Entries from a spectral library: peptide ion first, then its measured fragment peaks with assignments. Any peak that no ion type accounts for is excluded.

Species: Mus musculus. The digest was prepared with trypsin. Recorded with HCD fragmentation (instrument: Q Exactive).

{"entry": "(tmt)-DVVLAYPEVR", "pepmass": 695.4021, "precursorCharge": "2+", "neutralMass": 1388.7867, "productMz": [112.0874,136.0759,157.1087,158.0926,175.1192,199.1082,227.1028,230.1705,256.1768,257.1609,274.1876,312.2272,326.1712,345.1976,390.1660,416.2714,444.2660,483.2569,500.2838,515.3398,543.3348,628.4246,646.3190,656.4185,663.3469,699.4569,727.4558,734.3825,847.4661,862.5256,890.5190,946.5375,1045.6049,1116.6104], "relInt": [60,198,30,118,559,101,287,388,28,141,999,29,110,816,27,229,516,240,95,98,539,36,41,558,67,41,539,89,112,59,146,118,203,31], "ion": ["imm R-NH3","imm Y","y1-H2O","y1-NH3","y1","int(PE-CO)","int(PE)","tag ion","y2-H2O","y2-NH3","y2","int(VVL)","int(PEV)","b1","int(YPE)","a2","b2","y4-NH3","y4","a3","b3","a4","y5-NH3","b4","y5","a5","b5","y6","y7","a6","b6","y8","y9","b8"]}
Confidence: 99%